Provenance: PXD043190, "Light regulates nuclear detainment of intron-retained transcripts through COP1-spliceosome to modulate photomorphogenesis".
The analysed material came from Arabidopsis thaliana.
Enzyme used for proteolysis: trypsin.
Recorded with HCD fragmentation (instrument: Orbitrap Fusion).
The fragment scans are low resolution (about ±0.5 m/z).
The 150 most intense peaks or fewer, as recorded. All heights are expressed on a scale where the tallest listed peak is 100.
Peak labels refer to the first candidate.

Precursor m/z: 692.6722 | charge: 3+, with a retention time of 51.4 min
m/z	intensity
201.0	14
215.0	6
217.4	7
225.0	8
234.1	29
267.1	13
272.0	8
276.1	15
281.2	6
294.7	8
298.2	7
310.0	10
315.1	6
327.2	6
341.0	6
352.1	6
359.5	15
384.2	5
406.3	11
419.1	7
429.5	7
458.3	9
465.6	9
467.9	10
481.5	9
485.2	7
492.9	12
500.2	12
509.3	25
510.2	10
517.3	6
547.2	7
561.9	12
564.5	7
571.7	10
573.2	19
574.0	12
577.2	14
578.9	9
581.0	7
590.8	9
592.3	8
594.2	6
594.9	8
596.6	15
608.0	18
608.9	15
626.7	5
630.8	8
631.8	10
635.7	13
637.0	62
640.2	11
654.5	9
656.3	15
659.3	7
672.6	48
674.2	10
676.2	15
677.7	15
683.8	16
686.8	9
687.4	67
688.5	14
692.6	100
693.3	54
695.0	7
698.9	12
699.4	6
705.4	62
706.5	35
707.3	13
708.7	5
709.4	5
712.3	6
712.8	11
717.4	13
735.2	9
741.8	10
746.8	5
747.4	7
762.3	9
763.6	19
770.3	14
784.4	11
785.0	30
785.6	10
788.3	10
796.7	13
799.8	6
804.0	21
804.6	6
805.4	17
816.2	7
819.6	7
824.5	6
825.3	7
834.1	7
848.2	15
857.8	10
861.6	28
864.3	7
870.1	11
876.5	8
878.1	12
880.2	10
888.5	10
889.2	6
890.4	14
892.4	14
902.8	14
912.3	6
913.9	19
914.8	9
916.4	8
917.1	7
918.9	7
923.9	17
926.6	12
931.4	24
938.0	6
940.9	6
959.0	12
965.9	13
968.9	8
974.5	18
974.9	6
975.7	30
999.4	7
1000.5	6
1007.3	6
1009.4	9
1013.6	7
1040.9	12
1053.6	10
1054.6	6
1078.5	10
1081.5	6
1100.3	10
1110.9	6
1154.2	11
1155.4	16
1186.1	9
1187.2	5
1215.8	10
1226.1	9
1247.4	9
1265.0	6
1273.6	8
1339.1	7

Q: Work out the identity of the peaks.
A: y2 +SK 234.1, y4 +FQ 509.3, y6 +PV 705.4, y8 +GV 861.6, y11++ +DFH 630.8, y16++ 888.5, y17++ +A 923.9, y18++ +T 974.5, b8 816.2, b9 +D 931.4, b10 +F 1078.5, b12++ +HG 637.0, b15++ +VPV 784.4, b16++ +F 857.8, y4 isotope 510.2, y6 isotope 706.5

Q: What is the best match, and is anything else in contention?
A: KTAGIDDDDFHGVPVFQSK [99%]